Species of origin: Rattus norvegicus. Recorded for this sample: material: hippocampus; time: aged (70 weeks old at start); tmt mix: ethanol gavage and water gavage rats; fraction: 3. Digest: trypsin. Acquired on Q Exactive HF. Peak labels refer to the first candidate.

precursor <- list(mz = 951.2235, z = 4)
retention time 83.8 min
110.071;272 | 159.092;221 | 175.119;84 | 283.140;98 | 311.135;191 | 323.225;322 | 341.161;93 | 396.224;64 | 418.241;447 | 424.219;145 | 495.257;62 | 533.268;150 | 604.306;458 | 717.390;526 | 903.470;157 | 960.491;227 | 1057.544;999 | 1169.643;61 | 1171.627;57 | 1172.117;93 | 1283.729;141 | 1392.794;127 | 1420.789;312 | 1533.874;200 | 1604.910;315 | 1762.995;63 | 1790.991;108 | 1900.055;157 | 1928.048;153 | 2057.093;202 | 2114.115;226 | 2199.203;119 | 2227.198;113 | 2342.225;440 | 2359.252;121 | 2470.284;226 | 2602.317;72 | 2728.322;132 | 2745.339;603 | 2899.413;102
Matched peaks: y1+ +R = 175.119 | y4+ +GSV = 418.241 | y5+ +D = 533.268 | y6+ +A = 604.306 | y7+ +L = 717.390 | y8+ +W = 903.470 | y9+ +G = 960.491 | y10+ +P = 1057.544 | b11+ = 1283.729 | b12+ +H = 1420.789 | b13+ +L = 1533.874 | b14+ +A = 1604.910 | b15+ +W = 1790.991 | b16+ +H = 1928.048 | b17+ +E = 2057.093 | b18+ +G = 2114.115 | b19+ +L = 2227.198 | b20+ +D = 2342.225 | b20++ = 1171.627 | b21+ +Q = 2470.284 | b23+ +C[Carbamidomethyl]D = 2745.339 | b25+ +PG = 2899.413 | b23-NH3+ = 2728.322 | a12+ = 1392.794 | a15+ = 1762.995 | a16+ = 1900.055 | a19+ = 2199.203 | PGW internal = 341.161 | imm. H = 110.071 | imm. W = 159.092
Proposed peptides: {"[TMTpro]-QGAALASVGQ[Ammonia-loss]LHLAWHEGLDQC[Carbamidomethyl]DPGWLADGSVR": 0.40, "[TMTpro]-Q[Ammonia-loss]GAALASVGQLHLAWHEGLDQC[Carbamidomethyl]DPGWLADGSVR": 0.30}
Too few site-determining ions to place the modification firmly.